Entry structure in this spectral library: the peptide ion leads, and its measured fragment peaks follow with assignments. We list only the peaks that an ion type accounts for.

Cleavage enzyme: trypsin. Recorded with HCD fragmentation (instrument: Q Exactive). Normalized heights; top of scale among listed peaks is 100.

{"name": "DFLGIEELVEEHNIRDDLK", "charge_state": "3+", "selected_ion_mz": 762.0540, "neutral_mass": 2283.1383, "ions": [[171.113, 8, "internal LG"], [215.139, 8, "internal IE-CO"], [233.164, 4, "internal FL-CO"], [235.107, 100, "a2"], [243.134, 6, "internal IE"], [259.092, 11, "internal EE"], [260.196, 21, "y2"], [261.159, 3, "internal FL"], [263.102, 50, "b2"], [300.155, 6, "internal GIE"], [354.165, 5, "internal IEE-H2O"], [372.176, 9, "internal IEE"], [375.223, 3, "y3"], [376.186, 7, "b3"], [429.197, 8, "internal GIEE"], [433.208, 12, "b4"], [634.815, 4, "y10^2+"], [646.352, 5, "y5"], [684.350, 6, "y11^2+"], [740.889, 6, "y12^2+"], [741.393, 7, "y12^2+ iso1"], [759.432, 3, "y6"], [805.412, 6, "y13^2+"], [805.915, 7, "y13^2+ iso1"], [860.928, 4, "y14-H2O^2+"], [861.429, 7, "y14-H2O^2+ iso1"], [869.933, 17, "y14^2+"], [873.480, 7, "y7"], [926.476, 5, "y15^2+"], [926.976, 6, "y15^2+ iso1"], [954.986, 29, "y16^2+"], [1010.535, 12, "y8"], [1011.534, 15, "y17^2+"], [1139.580, 9, "y9"], [1250.612, 3, "y10-H2O"], [1251.609, 3, "y10-H2O iso1"], [1268.622, 16, "y10"], [1367.690, 10, "y11"]]}
Certainty: 0.99

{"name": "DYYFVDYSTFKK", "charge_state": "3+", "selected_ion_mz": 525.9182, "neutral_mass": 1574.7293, "ions": [[120.081, 40, "imm(F)"], [129.102, 25, "y1-H2O"], [130.086, 6, "y1-NH3"], [136.076, 95, "imm(Y)"], [147.113, 9, "y1"], [215.103, 3, "internal VD"], [219.149, 23, "internal FV-CO"], [247.144, 5, "internal FV"], [251.103, 100, "a2"], [275.208, 7, "y2"], [276.171, 7, "internal FK"], [279.097, 13, "b2"], [283.144, 38, "internal YF-CO"], [311.139, 16, "internal YF"], [362.171, 3, "internal FVD"], [422.276, 4, "y3"], [442.160, 3, "b3"], [494.262, 3, "y8^2+"], [523.324, 3, "y4"], [567.794, 4, "y9^2+"], [610.357, 8, "y5"], [773.419, 12, "y6"], [870.438, 3, "y7-H2O"], [888.446, 28, "y7"], [987.514, 18, "y8"], [1134.584, 4, "y9"]]}
Certainty: 0.99

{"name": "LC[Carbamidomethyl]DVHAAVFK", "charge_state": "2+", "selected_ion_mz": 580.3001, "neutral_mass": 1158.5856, "ions": [[84.081, 30, "imm(K-NH3)"], [86.097, 100, "imm(L/I)"], [110.071, 16, "imm(H)"], [120.081, 27, "imm(F)"], [129.102, 36, "y1-H2O"], [130.086, 28, "y1-NH3"], [133.043, 7, "imm(C(cam))"], [147.113, 39, "y1"], [209.103, 6, "internal HA"], [237.134, 3, "internal VH"], [242.149, 5, "internal AAV"], [246.127, 8, "a2"], [274.122, 16, "b2"], [276.065, 16, "internal C[Carbamidomethyl]D"], [276.170, 6, "y2-H2O"], [280.140, 7, "internal HAA"], [294.181, 25, "y2"], [336.694, 5, "y6^2+"], [352.161, 6, "internal DVH"], [375.132, 3, "internal C[Carbamidomethyl]DV"], [379.208, 13, "internal VHAA"], [384.179, 3, "b7^2+"], [386.229, 3, "y7^2+"], [389.148, 22, "b3"], [393.248, 4, "y3"], [423.198, 7, "internal DVHA"], [464.287, 8, "y4"], [512.192, 3, "internal C[Carbamidomethyl]DVH"], [515.249, 3, "y9-NH3^2+"], [523.757, 23, "y9^2+"], [535.323, 14, "y5"], [597.281, 4, "a5"], [625.274, 5, "b5"], [672.381, 17, "y6"], [696.311, 8, "b6"], [767.350, 13, "b7"], [771.451, 8, "y7"], [866.418, 10, "b8"], [886.478, 17, "y8"], [1046.507, 7, "y9"]]}
Certainty: 0.99

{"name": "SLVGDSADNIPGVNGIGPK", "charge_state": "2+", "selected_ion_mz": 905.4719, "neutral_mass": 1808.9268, "ions": [[129.102, 31, "y1-H2O"], [130.086, 3, "y1-NH3"], [143.118, 5, "internal GI-CO"], [147.113, 6, "y1"], [171.113, 3, "internal GI"], [173.128, 19, "a2"], [185.165, 7, "internal LV-CO"], [201.123, 22, "b2"], [213.160, 5, "internal LV"], [226.155, 2, "y2-H2O"], [244.165, 4, "y2"], [254.149, 3, "internal PGV"], [272.124, 6, "internal VGD"], [285.155, 4, "internal NGI"], [300.192, 4, "b3"], [301.186, 12, "y3"], [414.271, 3, "y4"], [425.214, 3, "internal PGVNG"], [471.292, 7, "y5"], [538.298, 5, "internal PGVNGI"], [585.335, 10, "y6"], [741.425, 5, "y8"], [821.454, 6, "y9-NH3"], [838.477, 100, "y9"], [951.562, 7, "y10"], [972.462, 4, "b10"], [1051.505, 4, "b11-H2O"], [1065.606, 5, "y11"], [1180.635, 9, "y12"], [1251.679, 5, "y13"], [1338.699, 5, "y14"], [1510.749, 5, "y16"]]}
Certainty: 0.99

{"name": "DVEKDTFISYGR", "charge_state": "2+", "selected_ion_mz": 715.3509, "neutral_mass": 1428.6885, "ions": [[102.055, 9, "imm(E)"], [112.087, 3, "imm(R-NH3)"], [120.081, 5, "imm(F)"], [136.075, 13, "imm(Y)"], [158.092, 4, "y1-NH3"], [175.119, 13, "y1"], [187.107, 100, "a2"], [201.123, 3, "internal IS"], [215.102, 43, "b2"], [215.113, 6, "y2-NH3"], [229.118, 3, "internal VE"], [232.140, 9, "y2"], [240.134, 48, "internal EK-H2O"], [244.129, 5, "internal KD"], [258.144, 9, "internal EK"], [344.145, 6, "b3"], [346.139, 4, "internal DTF-H2O"], [355.160, 6, "internal EKD-H2O"], [364.149, 3, "internal DTF"], [373.171, 8, "internal EKD"], [378.177, 4, "y3-NH3"], [395.203, 8, "y3"], [465.208, 3, "y4-NH3"], [472.238, 3, "b4"], [482.235, 37, "y4"], [534.777, 3, "y9-H2O^2+"], [535.274, 4, "y9-NH3^2+"], [543.782, 20, "y9^2+"], [569.257, 3, "b5-H2O"], [587.266, 10, "b5"], [595.319, 29, "y5"], [599.298, 9, "y10-H2O^2+"], [608.303, 8, "y10^2+"], [657.836, 4, "y11^2+"], [688.313, 3, "b6"], [706.342, 5, "parent-H2O^2+"], [706.844, 5, "parent-NH3^2+"], [742.387, 24, "y6"], [825.425, 3, "y7-H2O"], [843.434, 47, "y7"], [940.450, 6, "y8-H2O"], [958.461, 83, "y8"], [1086.556, 27, "y9"], [1197.583, 3, "y10-H2O"], [1215.598, 17, "y10"]]}
Certainty: 0.99